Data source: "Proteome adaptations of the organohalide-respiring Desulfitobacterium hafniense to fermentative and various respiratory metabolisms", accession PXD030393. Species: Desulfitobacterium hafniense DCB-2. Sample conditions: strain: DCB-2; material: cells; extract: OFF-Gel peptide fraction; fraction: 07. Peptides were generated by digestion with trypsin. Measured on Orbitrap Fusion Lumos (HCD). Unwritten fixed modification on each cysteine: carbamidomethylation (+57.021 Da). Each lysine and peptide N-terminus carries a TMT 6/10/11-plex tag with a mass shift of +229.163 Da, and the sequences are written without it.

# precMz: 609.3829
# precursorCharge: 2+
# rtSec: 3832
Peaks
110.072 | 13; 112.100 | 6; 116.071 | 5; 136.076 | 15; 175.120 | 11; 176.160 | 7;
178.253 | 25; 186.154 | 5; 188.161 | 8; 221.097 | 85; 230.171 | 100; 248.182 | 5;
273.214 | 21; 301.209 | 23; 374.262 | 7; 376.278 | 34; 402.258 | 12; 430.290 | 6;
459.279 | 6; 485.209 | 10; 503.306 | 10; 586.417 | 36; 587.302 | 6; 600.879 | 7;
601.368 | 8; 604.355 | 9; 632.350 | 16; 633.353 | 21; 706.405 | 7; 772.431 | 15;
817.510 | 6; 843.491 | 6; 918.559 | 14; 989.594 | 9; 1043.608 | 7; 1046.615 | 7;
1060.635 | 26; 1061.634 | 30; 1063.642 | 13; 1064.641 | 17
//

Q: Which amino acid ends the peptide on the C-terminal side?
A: It is lysine (K).

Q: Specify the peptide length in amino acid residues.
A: 7 amino acid residues.

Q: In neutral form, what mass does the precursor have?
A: 1216.751 Da = 2 × (m/z − 1.00728).

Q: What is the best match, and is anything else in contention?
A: ATTEPLK
Est. probability: 95%

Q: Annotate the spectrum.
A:
m/z 230.171: cleaved tag
m/z 586.417: y3
m/z 376.278: y1
m/z 301.209: b1
m/z 273.214: a1
m/z 632.350: b4
m/z 402.258: b2
m/z 503.306: b3
m/z 604.355: a4
m/z 374.262: a2
m/z 459.279: y6(2+)

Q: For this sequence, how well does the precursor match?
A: Compared with the calculated m/z (609.3789), the error amounts to +6.5 ppm.

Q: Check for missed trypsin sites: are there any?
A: Count: 0.